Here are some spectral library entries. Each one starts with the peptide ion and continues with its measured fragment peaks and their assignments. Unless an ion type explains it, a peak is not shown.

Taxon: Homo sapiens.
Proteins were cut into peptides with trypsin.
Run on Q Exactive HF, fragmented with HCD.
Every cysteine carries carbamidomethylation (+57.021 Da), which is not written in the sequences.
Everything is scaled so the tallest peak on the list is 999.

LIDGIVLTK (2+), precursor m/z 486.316
72.082  242 Imm-V; 74.061  31 Imm-T; 84.082  94 Imm-K-NH3; 86.097  999 Imm-L/I; 129.103  105 y1-H2O;
130.086  56 y1-NH3; 143.119  46 internal-GI-CO; 147.114  75 y1; 171.113  26 internal-GI; 197.130  47 internal-LT-H2O;
199.181  306 a2; 215.142  53 internal-LT; 227.177  49 b2; 248.163  27 y2; 286.142  68 internal-IDG;
361.251  50 y3; 385.210  46 internal-DGIV; 460.311  23 y4; 630.419  33 y6; 745.450  140 y7;
858.526  21 y8
Estimated probability: 98%

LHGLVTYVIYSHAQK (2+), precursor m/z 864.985
129.103  83 y1-H2O; 136.077  91 Imm-Y; 147.114  96 y1; 195.089  78 internal-HG; 223.157  207 a2;
251.152  999 b2; 258.148  74 y2-NH3; 275.173  78 y2; 290.162  61 b3-H2O; 308.173  564 b3;
346.211  139 y3; 393.264  179 a4; 407.241  113 internal-HGLV; 421.258  320 b4; 483.271  193 y4;
492.329  87 a5; 520.326  275 b5; 570.304  239 y5; 733.367  246 y6; 808.437  216 y14^2;
846.450  241 y7; 883.498  110 b8; 945.510  193 y8; 1108.591  186 y9; 1192.591  57 y10-NH3;
1209.637  454 y10; 1308.707  258 y11
Estimated probability: 99%

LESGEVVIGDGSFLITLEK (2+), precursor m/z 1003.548
147.113  134 y1; 201.124  111 internal-EV-CO; 215.142  175 a2; 229.120  132 internal-EV; 243.135  250 b2;
274.105  255 internal-ESG; 276.158  95 y2; 286.142  173 internal-GEV; 373.172  266 internal-SGEV; 387.186  116 b4;
490.292  414 y4; 498.228  110 b5-H2O; 516.231  204 b5; 587.309  151 a6; 597.292  149 b6-H2O;
603.379  179 y5; 615.301  387 b6; 696.352  117 b7-H2O; 714.374  267 b7; 995.009  110 p-NH3^2;
1007.571  235 y9; 1056.519  103 b11; 1122.625  165 y10; 1179.634  999 y11; 1292.706  722 y12;
1391.791  482 y13
Estimated probability: 99%

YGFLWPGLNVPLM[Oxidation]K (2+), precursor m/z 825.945
120.082  999 Imm-F; 129.103  228 y1-H2O; 136.077  296 Imm-Y; 147.114  185 y1; 159.093  297 Imm-W;
221.091  181 b2; 268.168  91 internal-PGL; 294.152  109 y2; 318.180  157 internal-GFL; 368.160  694 b3;
382.208  115 internal-PGLN; 440.291  365 y4-CH4SO; 492.784  97 y9^2; 504.287  886 y4; 667.337  245 b5;
717.385  130 y6; 887.488  101 y8; 920.559  610 y9-CH4SO; 984.560  948 y9; 1170.632  150 y10
Estimated probability: 99%